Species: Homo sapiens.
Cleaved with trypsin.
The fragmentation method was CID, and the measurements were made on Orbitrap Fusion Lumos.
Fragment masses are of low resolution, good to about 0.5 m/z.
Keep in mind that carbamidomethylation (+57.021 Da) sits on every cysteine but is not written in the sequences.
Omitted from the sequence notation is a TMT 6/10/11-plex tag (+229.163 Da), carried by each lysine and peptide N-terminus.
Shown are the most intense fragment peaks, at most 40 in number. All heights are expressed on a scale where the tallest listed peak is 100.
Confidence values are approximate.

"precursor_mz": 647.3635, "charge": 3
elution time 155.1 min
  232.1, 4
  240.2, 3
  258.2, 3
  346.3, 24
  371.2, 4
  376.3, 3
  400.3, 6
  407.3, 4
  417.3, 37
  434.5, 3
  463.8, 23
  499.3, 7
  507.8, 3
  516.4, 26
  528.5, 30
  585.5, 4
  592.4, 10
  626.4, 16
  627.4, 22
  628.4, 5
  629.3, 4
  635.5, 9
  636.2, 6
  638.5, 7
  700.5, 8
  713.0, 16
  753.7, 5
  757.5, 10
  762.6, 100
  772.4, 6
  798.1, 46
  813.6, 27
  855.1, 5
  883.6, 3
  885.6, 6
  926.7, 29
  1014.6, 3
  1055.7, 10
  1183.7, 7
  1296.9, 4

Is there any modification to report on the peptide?
No.

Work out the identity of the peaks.
y2: 232.1
y3: 346.3
y4-NH3: 400.3
b5^2: 407.3
y4: 417.3
b6^2: 463.8
y9^2: 507.8
y5: 516.4
b7^2: 528.5
b3: 585.5
b8^2: 592.4
y6-H2O: 626.4
y6-NH3: 627.4
y6-NH3+i: 628.4
b4: 700.5
b10^2: 713.0
b11-H2O^2: 753.7
y7: 757.5
b11^2: 762.6
b12^2: 798.1
b5: 813.6
b13^2: 855.1
b14^2: 883.6
y8: 885.6
b6: 926.7
y9: 1014.6
b7: 1055.7
b8: 1183.7
b9: 1296.9

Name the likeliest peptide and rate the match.
1) QNLDLLEQLQVANGR (0.99)

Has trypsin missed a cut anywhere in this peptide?
Missed cleavages: none.

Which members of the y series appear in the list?
y2, y3, y4, y5, y7, y8 and y9.

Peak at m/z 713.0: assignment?
The signal at m/z 713.0 is annotated b10^2: the first 10 residues (QNLDLLEQLQ), charge 2+.